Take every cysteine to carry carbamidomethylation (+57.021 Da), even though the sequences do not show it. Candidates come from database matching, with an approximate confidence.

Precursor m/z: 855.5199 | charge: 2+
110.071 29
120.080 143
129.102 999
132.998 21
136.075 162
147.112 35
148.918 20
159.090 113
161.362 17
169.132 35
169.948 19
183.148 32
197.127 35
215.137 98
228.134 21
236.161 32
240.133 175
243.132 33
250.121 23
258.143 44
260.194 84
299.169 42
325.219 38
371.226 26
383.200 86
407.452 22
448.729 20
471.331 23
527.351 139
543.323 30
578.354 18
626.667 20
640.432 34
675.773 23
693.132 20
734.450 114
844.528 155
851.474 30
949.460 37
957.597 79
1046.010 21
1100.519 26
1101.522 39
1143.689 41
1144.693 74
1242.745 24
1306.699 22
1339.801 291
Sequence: IEKPVWLGFLGPIIK
Match probability: 99%
Modifications: none; Elemental formula: C86H136N18O18; Monoisotopic mass: 1709.0280 Da; Error: -1.6 ppm; Bonds covered: 10 of 14; From protein: Ceruloplasmin (CP, P00450); Position in protein: 84-98; Species: Homo sapiens; Measured neutral mass: 1709.025 Da; Stretches of unproven order: I1-E2, G8-F9, G11-I13
Ions assigned: 129.102 [y1-H2O], 1339.801 [y12], 844.528 [y8], 120.080 [immonium F], 527.351 [y5], 734.450 [y13++], 159.090 [immonium W], 215.137 [a2], 260.194 [y2], 957.597 [y9], 1143.689 [y10], 325.219 [internal KPV], 147.112 [y1], 640.432 [y6], 243.132 [b2], 371.226 [b3], 1242.745 [y11]

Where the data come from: Sample from Homo sapiens. Sample conditions: material: urine; clinical group: healthy; extract: protein fraction (ultrafiltration retentate, digested); fraction: fraction 6; method: LC-MS/MS, Q Exactive. Precursor fragmentation: HCD.